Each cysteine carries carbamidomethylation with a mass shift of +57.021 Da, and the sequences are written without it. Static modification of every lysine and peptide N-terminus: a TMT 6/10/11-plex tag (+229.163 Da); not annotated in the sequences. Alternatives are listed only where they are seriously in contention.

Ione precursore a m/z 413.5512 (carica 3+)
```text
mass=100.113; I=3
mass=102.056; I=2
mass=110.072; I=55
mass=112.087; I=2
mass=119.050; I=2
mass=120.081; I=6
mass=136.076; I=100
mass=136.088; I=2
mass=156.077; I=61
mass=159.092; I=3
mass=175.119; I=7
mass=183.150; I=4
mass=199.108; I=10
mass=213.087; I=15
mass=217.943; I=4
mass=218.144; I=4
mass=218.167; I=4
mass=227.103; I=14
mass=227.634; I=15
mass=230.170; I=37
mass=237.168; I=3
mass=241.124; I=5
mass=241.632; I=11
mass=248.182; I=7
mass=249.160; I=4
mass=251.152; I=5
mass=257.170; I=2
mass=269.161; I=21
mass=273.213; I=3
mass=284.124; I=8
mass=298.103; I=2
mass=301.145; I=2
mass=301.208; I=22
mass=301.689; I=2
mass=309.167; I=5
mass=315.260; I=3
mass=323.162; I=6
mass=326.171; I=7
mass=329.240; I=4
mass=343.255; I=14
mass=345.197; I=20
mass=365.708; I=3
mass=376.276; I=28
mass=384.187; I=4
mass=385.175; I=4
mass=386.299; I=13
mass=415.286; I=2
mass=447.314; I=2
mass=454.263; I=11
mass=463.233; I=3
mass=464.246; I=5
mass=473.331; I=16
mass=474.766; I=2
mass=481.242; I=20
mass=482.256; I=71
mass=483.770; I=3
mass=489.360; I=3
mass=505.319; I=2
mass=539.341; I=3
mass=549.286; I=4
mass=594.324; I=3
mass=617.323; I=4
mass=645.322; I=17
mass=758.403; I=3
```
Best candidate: DHYLPDLH
Match probability: 0.99
Modified residues: only the fixed ones
Formula: C54[13C]4H84N13[15N]O16
Precursor mass error: +1.9 ppm
Share of listed intensity explained: 66%
Cleavages seen: 7 of 7
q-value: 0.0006
Source protein: Laminin subunit alpha-5 (Lama5, F1MAN8)
Position in protein: 869-876
Taxon: Rattus norvegicus
Precursor neutral mass: 1237.632 Da
Residues the ladder does not order: none
Fragment assignments:
immonium H	110.072
immonium Y	136.076
y1	156.077
int. PD	213.087
cleaved tag	230.170
y4²⁺	241.124
b2²⁺	241.632
y2-H2O	251.152
y2	269.161
b3²⁺	323.162
int. LPD	326.171
b1	345.197
y3	384.187
a2	454.263
y4-H2O	463.233
b2-H2O	464.246
y4	481.242
b2	482.256
y5	594.324
a3	617.323
b3	645.322
b4	758.403

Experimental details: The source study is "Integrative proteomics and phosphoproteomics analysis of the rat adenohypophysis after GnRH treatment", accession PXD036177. Taxonomy: Rattus norvegicus. Conditions of this sample: material: adenohypophysis; multiplexed conditions: negative control and GnRH (gonadorelin) treated. Proteolytic enzyme: trypsin. Instrument: Q Exactive HF, HCD.